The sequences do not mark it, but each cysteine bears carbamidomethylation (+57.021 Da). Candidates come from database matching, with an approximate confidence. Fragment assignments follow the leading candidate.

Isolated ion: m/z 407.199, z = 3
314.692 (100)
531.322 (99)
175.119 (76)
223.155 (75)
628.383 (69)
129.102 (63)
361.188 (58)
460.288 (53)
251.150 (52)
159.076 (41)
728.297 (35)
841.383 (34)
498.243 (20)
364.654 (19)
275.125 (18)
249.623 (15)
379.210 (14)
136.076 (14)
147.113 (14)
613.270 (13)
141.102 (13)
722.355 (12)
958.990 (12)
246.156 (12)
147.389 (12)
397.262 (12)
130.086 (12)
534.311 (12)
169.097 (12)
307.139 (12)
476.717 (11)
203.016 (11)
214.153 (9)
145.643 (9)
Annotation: 175.119 = y1 +R; 361.188 = y3 +AD; 498.243 = y4 +H; 249.623 = y4 2+; 613.270 = y5 +D; 307.139 = y5 2+; 728.297 = y6 +N[Deamidated]; 364.654 = y6 2+; 841.383 = y7 +L; 251.150 = b2 +HL; 379.210 = b3 +Q; 722.355 = b6 +LN[Deamidated]D; 476.717 = y8-NH3 2+; 223.155 = a2
Best candidate: HLQLN[Deamidated]DHADR
Assignment confidence: almost certain, 99%
PTMs: deamidation on N5
Formula: C50H78N18O18
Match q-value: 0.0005
From protein: Isocitrate dehydrogenase [NAD] subunit, mitochondrial (LOC113493780, A0A7E5VHB9)
Measured neutral mass: 1218.575 Da

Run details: Species in the dataset: Spodoptera frugiperda and Trichoplusia ni. Sample details: strain: High Five; material: cells; extract: tryptic peptides, high pH reversed-phase prefractionated; method: MaxQuant Andromeda peak list, HCD FTMS. Proteolysis was carried out with trypsin. The software merged each recognised isotope cluster into one peak at charge 1.